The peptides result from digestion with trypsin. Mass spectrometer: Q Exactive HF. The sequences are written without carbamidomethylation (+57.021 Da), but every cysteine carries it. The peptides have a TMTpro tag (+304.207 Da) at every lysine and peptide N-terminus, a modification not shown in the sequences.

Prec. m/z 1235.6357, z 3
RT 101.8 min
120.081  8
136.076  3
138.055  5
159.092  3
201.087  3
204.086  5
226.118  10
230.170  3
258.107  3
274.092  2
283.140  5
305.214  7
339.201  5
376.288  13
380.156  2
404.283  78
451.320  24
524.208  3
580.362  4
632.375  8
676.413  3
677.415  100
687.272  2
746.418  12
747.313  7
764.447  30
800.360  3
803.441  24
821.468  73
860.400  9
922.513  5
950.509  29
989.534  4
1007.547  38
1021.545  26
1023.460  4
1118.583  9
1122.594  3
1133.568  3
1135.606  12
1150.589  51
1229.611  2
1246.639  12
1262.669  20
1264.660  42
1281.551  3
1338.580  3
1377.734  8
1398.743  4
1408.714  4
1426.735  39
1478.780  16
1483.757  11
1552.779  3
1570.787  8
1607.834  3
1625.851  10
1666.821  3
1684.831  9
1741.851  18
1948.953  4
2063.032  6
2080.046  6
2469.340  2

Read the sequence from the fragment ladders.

The precursor at m/z 1235.6357 with charge 3+ has a neutral mass of 3703.885 Da.

With water plus a proton (19.018) as the starting point, the y ladder from the C-terminus reads:
y1 451.320: +432.302 = K(+304.21)
y2 580.362: +129.042 = E
y3 677.415: +97.053 = P
y4 764.447: +87.032 = S
y5 821.468: +57.021 = G
y6 1007.547: +186.079 = W
y7 1135.606: +128.059 = Q
y8 1264.660: +129.054 = E
y9 1377.734: +113.074 = L/I
y10 1478.780: +101.046 = T
y11 1625.851: +147.071 = F
MH+ exceeds the last y ion by 2079.04, corresponding to an open gap

Beginning at a proton (1.007), read the b ions from the N-terminus:
b1 404.283: +403.276 = V with the terminal +304.21
b3 632.375: +228.092 = a mass that would fit D + L/I, or E + V, or M + P, or N + N
b4 746.418: +114.043 = N
b5 803.441: +57.023 = G
b6 950.509: +147.068 = F
b7 1021.545: +71.036 = A
b8 1150.589: +129.044 = E
b10 1426.735: +276.146 = a mass that would fit L/I + Y
b11 1483.757: +57.022 = G
b12 1570.787: +87.030 = S
b13 1684.831: +114.044 = N
b14 1741.851: +57.020 = G
b(n) 2080.046: +338.195 = an open gap

Sequence with mass gaps: V<gap 228.092>NGFAE<gap 276.146>GSNG<gap 338.195>FTLEQWGSPEK. Mass does not tell L from I, so L stands for either.

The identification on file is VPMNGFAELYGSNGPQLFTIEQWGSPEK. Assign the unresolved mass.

Gap 228.092 -> PM (228.093)
Gap 276.146 -> LY (276.147)
Gap 338.195 -> PQL (338.195)
The whole peptide comes to 3703.884 Da, against 3703.885 measured.

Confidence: 0.99
Labelled peaks:
- 120.081: immonium F
- 136.076: immonium Y
- 159.092: immonium W
- 201.087: int. AE
- 226.118: int. PQ
- 258.107: int. EQ
- 283.140: int. GPQ
- 305.214: cleaved tag
- 339.201: int. PQL
- 376.288: a1
- 404.283: b1
- 451.320: y1
- 580.362: y2
- 632.375: b3
- 677.415: y3
- 746.418: b4
- 764.447: y4
- 803.441: b5
- 821.468: y5
- 922.513: a6
- 950.509: b6
- 989.534: y6-H2O
- 1007.547: y6
- 1021.545: b7
- 1118.583: y7-NH3
- 1122.594: a8
- 1133.568: b8-NH3
- 1135.606: y7
- 1150.589: b8
- 1246.639: b9-NH3
- 1264.660: y8
- 1377.734: y9
- 1398.743: a10
- 1408.714: b10-H2O
- 1426.735: b10
- 1478.780: y10
- 1483.757: b11
- 1552.779: b12-H2O
- 1570.787: b12
- 1607.834: y11-H2O
- 1625.851: y11
- 1666.821: b13-H2O
- 1684.831: b13
- 1741.851: b14
- 1948.953: b16-H2O
- 2063.032: b17-NH3
- 2080.046: b17